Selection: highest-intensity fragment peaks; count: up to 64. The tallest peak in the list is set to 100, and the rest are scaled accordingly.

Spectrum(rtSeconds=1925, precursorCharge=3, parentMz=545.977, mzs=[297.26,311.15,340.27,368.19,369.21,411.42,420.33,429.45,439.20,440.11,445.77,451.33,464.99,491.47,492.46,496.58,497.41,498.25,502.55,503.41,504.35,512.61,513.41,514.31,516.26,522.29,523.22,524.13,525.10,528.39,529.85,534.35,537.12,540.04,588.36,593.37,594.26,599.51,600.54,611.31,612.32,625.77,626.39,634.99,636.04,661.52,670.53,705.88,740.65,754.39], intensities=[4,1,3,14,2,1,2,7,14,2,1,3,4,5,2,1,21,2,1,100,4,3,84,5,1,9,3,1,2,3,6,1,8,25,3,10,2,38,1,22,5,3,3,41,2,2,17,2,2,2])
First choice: GAPAAATAPAPTAHK[TMTpro] [almost certain]
Monoisotopic mass: 1634.9065 Da | Matched intensity: 74% | Backbone bonds with an ion: 8 of 14 | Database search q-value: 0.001 | Source protein: Histone H1.10 (H1-10, Q92522) | Species: Homo sapiens | Order not shown by the fragments: G1-A2, T7-A8, P9-A13
Ion assignments: b_5 (368.19), b_5 isotope (369.21), b_6 (439.20), b_6 isotope (440.11), y_1 (451.33), y_13³⁺ (503.41), y_7²⁺ (513.41), b_7-H2O (522.29), b_7-H2O isotope (523.22), y_2 (588.36), b_14²⁺ (593.37), y_9²⁺ (599.51), b_8 (611.31), b_8 isotope (612.32), y_10²⁺ (634.99), y_11²⁺ (670.53), y_12²⁺ (705.88)

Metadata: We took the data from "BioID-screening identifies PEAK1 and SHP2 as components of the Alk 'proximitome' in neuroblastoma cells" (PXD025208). Sample species: Homo sapiens. Conditions of this sample: strain: neuroblastoma cell line expressing inducible ALK-BirA*; material: cells; extract: streptavidin pull-down of biotinylated proteins. Digestion enzyme: trypsin. Acquisition: CID on Orbitrap Fusion Lumos. Fragments were measured at unit resolution, so match them within 0.5 m/z.